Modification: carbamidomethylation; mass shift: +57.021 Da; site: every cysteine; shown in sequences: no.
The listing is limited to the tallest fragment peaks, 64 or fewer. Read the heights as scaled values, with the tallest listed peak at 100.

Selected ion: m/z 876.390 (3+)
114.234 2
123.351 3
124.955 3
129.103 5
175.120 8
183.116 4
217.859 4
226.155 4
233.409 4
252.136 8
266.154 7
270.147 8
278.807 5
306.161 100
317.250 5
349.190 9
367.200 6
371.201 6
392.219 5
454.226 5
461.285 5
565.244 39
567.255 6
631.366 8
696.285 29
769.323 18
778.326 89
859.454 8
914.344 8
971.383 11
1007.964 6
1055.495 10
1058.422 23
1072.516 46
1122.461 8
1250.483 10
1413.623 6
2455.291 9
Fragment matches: [(306.161, "y2"), (778.326, "y15^2"), (1072.516, "b12"), (565.244, "y5"), (696.285, "y6"), (1058.422, "y10"), (769.323, "y15-H2O^2"), (971.383, "y9"), (1055.495, "b12-NH3"), (270.147, "int PAT"), (252.136, "int PAT-H2O"), (175.120, "y1"), (367.200, "int PPAT")]
Suggested sequence: GGGIGYEANPGVPPATMSGSMMGSDMR
Reliability: 0.90
Calculated monoisotopic mass: 2626.1284 Da; Intensity explained: 73%; Species: Homo sapiens; Observed mass: 2626.148 Da

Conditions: Species sampled: Homo sapiens. Fragmentation by HCD.